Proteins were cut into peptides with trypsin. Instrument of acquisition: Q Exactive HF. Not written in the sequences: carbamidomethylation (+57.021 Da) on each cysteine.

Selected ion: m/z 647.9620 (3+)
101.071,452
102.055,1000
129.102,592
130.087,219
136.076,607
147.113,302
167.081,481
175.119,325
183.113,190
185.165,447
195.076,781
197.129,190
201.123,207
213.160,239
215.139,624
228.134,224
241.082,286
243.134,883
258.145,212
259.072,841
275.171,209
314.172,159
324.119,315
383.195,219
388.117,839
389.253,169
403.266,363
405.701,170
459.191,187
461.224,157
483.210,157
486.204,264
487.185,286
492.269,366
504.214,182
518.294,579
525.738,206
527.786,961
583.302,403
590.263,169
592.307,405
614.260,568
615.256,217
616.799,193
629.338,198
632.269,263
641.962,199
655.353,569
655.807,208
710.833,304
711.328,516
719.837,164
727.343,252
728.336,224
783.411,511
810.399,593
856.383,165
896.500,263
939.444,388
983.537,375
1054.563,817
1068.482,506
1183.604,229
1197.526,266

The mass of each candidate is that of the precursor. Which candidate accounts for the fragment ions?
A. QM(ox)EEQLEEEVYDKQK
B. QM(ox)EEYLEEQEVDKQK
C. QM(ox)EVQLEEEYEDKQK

Final answer: C, QM(ox)EVQLEEEYEDKQK. Compare the matched b and y ions: 4 for A, 4 for B and 13 for C.

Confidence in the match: confident
Assignments:
E immonium	102.055
b2-NH3	259.072
b3-NH3	388.117
Y immonium	136.076
y6	810.399
y1-H2O	129.102
y4	518.294
b5-H2O	614.260
y11-NH3++	711.328
y8	1068.482
a1	101.071
y7	939.444
y3	403.266
y11-H2O++	710.833
y1	147.113
b4-NH3	487.185
y9	1197.526
b4-H2O	486.204
b5	632.269
b6-H2O	727.343
b6-NH3	728.336
internal VQ	228.134
y1-NH3	130.087
y2-NH3	258.145
y2	275.171
y10++	655.807
y8-H2O++	525.738
precursor-H2O+++	641.962
b4	504.214
y6++	405.701
y9-H2O++	590.263
b7-H2O	856.383
y11++	719.837
y7-H2O++	461.224
Apparently also in the isolation window: IEASLQHEITR [z=2] - y1 175.119, b2 243.134, b3 314.172, y3 389.253, y5 655.353, y6 783.411, y7 896.500, y9 1054.563, y10 1183.604